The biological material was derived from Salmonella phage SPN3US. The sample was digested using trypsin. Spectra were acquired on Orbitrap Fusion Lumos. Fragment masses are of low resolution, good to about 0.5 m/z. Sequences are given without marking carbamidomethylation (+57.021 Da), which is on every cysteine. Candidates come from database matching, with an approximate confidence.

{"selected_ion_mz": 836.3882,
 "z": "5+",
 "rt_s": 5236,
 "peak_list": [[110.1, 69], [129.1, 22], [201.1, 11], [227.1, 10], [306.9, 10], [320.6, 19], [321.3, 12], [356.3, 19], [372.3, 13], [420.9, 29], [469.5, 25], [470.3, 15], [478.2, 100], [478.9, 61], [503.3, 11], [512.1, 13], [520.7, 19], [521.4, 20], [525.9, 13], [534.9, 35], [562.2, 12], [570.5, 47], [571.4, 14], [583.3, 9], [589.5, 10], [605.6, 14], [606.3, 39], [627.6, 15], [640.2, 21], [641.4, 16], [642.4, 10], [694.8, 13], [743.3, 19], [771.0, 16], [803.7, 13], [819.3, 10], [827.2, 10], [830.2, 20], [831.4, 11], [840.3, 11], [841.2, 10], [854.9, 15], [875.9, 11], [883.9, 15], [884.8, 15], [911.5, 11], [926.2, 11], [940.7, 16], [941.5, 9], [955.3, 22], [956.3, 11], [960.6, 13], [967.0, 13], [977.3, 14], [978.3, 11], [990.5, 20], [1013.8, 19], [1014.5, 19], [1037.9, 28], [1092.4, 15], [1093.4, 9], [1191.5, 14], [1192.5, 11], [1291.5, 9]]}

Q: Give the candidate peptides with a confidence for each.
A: KPNYHAEDIAAACDTLHEFDLPEHLVVDFSHGNCQK
How sure: 0.99

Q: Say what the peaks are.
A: imm(H) = 110.1 | y1-18 = 129.1 | b5^2 = 320.6 | b6^2 = 356.3 | y6^2 = 372.3 | b7^2 = 420.9 | b8^2 = 478.2 | b4 = 503.3 | b9^2 = 534.9 | b10^2 = 570.5 | b11^2 = 605.6 | y5 = 606.3 | b5 = 640.2 | y6 = 743.3 | y13^2 = 771.0 | y7 = 830.2 | y7+i = 831.4 | b7 = 840.3 | y15^2 = 883.9 | b8 = 955.3 | b8+i = 956.3 | y8 = 977.3 | y8+i = 978.3 | y9 = 1092.4 | y9+i = 1093.4 | y10 = 1191.5

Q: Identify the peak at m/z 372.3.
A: That's y6^2 at m/z 372.3, in other words the last 6 residues (HGNCQK), charge 2+.

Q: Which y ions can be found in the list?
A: y5, y6, y7, y8, y9, y10, y13 and y15.

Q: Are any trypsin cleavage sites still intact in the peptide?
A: Missed cleavages: none.

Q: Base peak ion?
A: The ion observed at m/z 478.2 is b8^2. It represents the first 8 residues (KPNYHAED), charge 2+.